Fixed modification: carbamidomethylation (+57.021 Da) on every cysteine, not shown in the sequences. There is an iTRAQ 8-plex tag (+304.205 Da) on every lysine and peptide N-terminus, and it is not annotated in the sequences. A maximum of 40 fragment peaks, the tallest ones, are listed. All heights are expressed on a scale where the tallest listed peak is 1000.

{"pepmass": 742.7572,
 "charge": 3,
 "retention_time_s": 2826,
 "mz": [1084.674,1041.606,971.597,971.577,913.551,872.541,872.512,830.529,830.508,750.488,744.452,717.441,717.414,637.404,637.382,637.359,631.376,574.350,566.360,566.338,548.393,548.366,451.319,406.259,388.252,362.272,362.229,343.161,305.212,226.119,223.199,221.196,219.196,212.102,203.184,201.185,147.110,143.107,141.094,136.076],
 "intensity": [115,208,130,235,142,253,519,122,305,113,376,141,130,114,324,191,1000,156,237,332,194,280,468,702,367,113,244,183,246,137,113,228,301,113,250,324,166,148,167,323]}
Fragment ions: 451.319 -> y1 +K | 566.338 -> y2 +D | 637.382 -> y3 +A | 406.259 -> b1 +T | 574.350 -> b3 +PA | 631.376 -> b4 +G | 744.452 -> b5 +L | 872.512 -> b6 +Q | 971.577 -> b7 +V | 1084.674 -> b8 +L | 226.119 -> internal-PAG | 343.161 -> internal-LND | 136.076 -> imm. Y | 305.212 -> whole tag
Leading candidate: TPAGLQVLNDYLADK
Assignment confidence: 99%
Elemental formula: C86[13C]14H164N24[15N]2O30 | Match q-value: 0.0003 | Neutral mass: 2225.250 Da | Residues the ladder does not order: P2-A3, N9-L12

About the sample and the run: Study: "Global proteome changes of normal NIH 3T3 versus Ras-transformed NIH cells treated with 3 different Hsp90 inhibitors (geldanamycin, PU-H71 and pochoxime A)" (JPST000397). The sample material stems from Mus musculus. Conditions of this sample: material: cultured fibroblast cells; time: 24 h treatment; medium: DMEM with 10% fetal bovine serum; mixed in run: normal NIH-3T3 and Ras-transformed NIH-3T3 cells treated with vehicle (DMSO), geldanamycin, PU-H71 or pochoxime A. Protease: trypsin. What were the spectra measured on? TripleTOF 5600.